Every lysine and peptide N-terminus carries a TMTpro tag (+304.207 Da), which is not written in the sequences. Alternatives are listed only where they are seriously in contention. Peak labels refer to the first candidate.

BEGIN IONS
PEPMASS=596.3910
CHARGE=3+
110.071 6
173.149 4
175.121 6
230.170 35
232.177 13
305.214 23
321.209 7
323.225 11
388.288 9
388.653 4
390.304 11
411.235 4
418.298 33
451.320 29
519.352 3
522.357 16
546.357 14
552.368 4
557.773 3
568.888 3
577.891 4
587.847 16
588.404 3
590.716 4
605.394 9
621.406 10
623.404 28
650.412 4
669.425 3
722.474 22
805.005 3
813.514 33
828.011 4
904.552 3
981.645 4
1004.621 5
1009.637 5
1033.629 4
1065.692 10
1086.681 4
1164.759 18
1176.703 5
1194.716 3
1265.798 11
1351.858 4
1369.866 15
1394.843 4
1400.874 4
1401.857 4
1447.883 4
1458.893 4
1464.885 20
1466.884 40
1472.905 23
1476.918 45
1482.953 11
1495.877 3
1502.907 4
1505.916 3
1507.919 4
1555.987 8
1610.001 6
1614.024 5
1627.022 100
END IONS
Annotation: whole tag at 305.214, a1+ at 390.304, b1+ at 418.298, y1+ at 451.320, y2+ at 522.357, b2+ at 546.357, y5-H2O++ at 568.888, y5++ at 577.891, p-NH3+++ at 590.716, a3+ at 605.394, y6++ at 621.406, y3+ at 623.404, y4+ at 722.474, b4+ at 1065.692, b5+ at 1164.759, b6+ at 1265.798, y7-H2O+ at 1351.858, y7+ at 1369.866
Top hit: LQSKVTAK
Estimated probability: 99%
Precursor error: +0.8 ppm; Share of listed intensity explained: 34%; Bonds covered: 7 of 7; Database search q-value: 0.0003; Source protein: Argininosuccinate synthase (Ass1, P16460); Residues: 405-412; Taxon: Mus musculus

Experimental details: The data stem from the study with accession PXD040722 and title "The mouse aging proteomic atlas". Material from Mus musculus was analysed. The peptides come from proteins digested with trypsin. The instrument was Orbitrap Fusion Lumos.